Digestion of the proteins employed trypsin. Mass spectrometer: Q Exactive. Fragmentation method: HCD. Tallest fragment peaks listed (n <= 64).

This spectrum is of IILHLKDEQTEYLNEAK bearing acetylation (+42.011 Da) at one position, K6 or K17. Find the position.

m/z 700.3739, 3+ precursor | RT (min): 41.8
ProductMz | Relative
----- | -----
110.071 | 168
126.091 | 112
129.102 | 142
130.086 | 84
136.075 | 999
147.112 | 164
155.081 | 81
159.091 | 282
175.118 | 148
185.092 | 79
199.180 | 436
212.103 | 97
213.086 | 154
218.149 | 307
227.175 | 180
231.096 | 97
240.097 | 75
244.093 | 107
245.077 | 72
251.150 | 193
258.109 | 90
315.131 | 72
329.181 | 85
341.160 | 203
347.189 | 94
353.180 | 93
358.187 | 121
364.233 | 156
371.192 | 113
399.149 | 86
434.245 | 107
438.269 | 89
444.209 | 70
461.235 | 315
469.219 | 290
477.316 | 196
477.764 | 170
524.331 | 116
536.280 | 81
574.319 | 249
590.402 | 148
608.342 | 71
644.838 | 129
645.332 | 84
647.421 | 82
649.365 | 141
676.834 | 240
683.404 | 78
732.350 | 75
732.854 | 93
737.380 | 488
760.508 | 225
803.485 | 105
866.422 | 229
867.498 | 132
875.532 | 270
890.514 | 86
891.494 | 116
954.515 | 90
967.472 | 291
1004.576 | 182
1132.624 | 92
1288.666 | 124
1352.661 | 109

y2 at 218.149, y4 at 461.235 and y6 at 737.380: consistent with K6, not with K17. The modification lies on K6, hence IILHLK[+42.0106]DEQTEYLNEAK.

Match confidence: very likely, 90%
Annotation: immonium H (110.071), immonium K(ac)-NH3 (126.091), y1-H2O (129.102), y1-NH3 (130.086), immonium Y (136.075), y1 (147.112), a2 (199.180), internal TE-H2O (213.086), y2 (218.149), b2 (227.175), internal TE (231.096), internal EQ-H2O (240.097), internal NE (244.093), internal DE (245.077), internal LH (251.150), internal EQ (258.109), internal NEA (315.131), y3-H2O (329.181), y3 (347.189), internal ILH (364.233), b7++ (438.269), y4-NH3 (444.209), y4 (461.235), b4 (477.316), internal HLK[+42.0106]D (536.280), y5 (574.319), b5 (590.402), b10-H2O++ (608.342), y6 (737.380), b6 (760.508), y7 (866.422), b7 (875.532), y8 (967.472), b8 (1004.576), b9 (1132.624)